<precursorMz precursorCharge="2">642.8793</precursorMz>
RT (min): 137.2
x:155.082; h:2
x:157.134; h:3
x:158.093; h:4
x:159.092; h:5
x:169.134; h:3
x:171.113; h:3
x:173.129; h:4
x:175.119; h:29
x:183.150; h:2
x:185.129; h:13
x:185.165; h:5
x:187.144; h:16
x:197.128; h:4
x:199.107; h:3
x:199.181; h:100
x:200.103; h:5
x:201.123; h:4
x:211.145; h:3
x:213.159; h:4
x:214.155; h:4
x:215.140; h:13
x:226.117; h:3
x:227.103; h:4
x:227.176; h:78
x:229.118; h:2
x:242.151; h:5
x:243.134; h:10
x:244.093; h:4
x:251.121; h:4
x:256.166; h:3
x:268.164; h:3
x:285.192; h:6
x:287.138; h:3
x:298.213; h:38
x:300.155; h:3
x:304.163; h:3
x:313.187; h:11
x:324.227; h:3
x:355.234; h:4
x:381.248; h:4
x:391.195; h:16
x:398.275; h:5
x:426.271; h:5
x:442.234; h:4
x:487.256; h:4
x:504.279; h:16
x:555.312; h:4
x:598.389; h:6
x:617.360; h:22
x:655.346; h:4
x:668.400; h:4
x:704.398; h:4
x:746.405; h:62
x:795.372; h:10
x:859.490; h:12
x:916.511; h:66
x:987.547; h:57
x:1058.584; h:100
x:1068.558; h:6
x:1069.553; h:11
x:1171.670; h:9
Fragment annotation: 157.134 internal LA-CO, 158.093 y1-NH3, 171.113 internal GI, 173.129 internal LS-CO, 175.119 y1, 185.129 internal LA, 199.181 a2, 200.103 internal AAG, 201.123 internal LS, 215.140 internal IE-CO, 227.176 b2, 242.151 internal AGI, 243.134 internal IE, 256.166 internal LAA, 287.138 y2-NH3, 298.213 b3, 300.155 internal GIE, 304.163 y2, 313.187 internal LAAG, 391.195 y3, 398.275 a5, 426.271 b5, 487.256 y4-NH3, 504.279 y4, 617.360 y5, 668.400 b7, 746.405 y6, 859.490 y7, 916.511 y8, 987.547 y9, 1058.584 y10, 1171.670 y11
Likeliest peptide: LLAAGIEILSER
Probability: 99%
Also possible: none
Mods: none
Chemical formula: C57H101N15O18
Calculated monoisotopic mass: 1283.7449 Da
Explained intensity: 84%
Backbone bonds with an ion: 11 of 11
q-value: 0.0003
Protein match: Nucleoside-diphosphate kinase (THAPSDRAFT_2386, B8BU77)
Order not fixed by the main ion series: none

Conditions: Sample conditions: organism: Thalassiosira pseudonana; strain: CCMP1335; material: whole cells; treatment: cobalt added (no zinc); time: log phase; medium: EDTA-buffered trace metal seawater medium. Proteins were digested with trypsin. Measurements were performed with Q Exactive as the instrument.